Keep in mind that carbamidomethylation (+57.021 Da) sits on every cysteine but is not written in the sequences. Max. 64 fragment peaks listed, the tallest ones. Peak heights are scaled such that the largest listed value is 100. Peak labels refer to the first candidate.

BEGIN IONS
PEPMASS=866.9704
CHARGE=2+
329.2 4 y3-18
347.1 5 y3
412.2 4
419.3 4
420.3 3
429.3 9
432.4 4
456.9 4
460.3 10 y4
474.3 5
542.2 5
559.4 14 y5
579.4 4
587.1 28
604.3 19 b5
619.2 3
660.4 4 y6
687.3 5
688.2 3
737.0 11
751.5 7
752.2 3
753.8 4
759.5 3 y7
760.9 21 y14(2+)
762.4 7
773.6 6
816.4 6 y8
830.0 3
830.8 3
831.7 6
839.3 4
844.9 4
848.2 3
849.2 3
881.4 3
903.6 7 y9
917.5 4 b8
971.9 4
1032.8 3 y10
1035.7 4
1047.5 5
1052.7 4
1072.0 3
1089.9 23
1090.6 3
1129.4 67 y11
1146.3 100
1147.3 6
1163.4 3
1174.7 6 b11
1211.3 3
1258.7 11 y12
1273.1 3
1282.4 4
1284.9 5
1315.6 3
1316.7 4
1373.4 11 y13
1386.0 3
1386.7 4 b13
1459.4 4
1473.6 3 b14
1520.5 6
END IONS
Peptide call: LVFDEPESGVTVISLK
Probability correct: 0.99
Modified residues: none; Molecular formula: C79H129N17O26; Calculated mass: 1731.9295 Da; Error: -1.9 ppm; Intensity explained: 37%; Cleavages seen: 13 of 15; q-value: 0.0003; Residues whose order the peaks leave open: L1-V2, L15-K16

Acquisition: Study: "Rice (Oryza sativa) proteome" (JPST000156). Sample: Oryza sativa. Conditions of this sample: material: undifferentiated cultured cells; extract: tryptic digest; fraction: IEF fraction 1. The peptides result from digestion with trypsin. The mass spectrometer was LTQ Orbitrap. Fragment m/z values are accurate only to about 0.5.